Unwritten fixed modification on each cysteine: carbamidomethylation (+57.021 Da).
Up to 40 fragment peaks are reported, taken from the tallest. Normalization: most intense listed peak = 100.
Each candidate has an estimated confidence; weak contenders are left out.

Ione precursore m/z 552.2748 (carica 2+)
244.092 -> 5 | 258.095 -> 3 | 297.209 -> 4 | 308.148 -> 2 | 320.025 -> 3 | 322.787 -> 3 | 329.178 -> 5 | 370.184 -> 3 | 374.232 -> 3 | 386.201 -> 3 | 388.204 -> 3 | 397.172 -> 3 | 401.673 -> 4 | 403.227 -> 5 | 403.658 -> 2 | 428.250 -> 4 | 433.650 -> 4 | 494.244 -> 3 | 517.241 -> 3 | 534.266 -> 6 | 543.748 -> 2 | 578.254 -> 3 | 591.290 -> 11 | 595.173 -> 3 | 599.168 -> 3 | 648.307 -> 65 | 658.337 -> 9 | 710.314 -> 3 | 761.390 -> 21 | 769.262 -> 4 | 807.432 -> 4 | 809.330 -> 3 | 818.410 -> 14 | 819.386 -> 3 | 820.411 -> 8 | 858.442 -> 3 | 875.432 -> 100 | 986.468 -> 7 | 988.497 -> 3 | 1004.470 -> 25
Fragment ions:
403.227	y3
534.266	y4
591.290	y5
648.307	y6
761.390	y7
818.410	y8
875.432	y9
1004.470	y10
386.201	y3-NH3
517.241	y4-NH3
986.468	y10-H2O
244.092	internal EGG
Shortlist:
- VEGGLGGMLDR [very high, 99%]
Chemical formula: C45H78N14O16S
Calculated mass: 1102.5441 Da
Error: -8.2 ppm
Cleavages seen: 8 of 10
Measured neutral mass: 1102.535 Da

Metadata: The sample was taken from Bos taurus. Digestion enzyme: trypsin. Analysis was carried out on timsTOF Pro.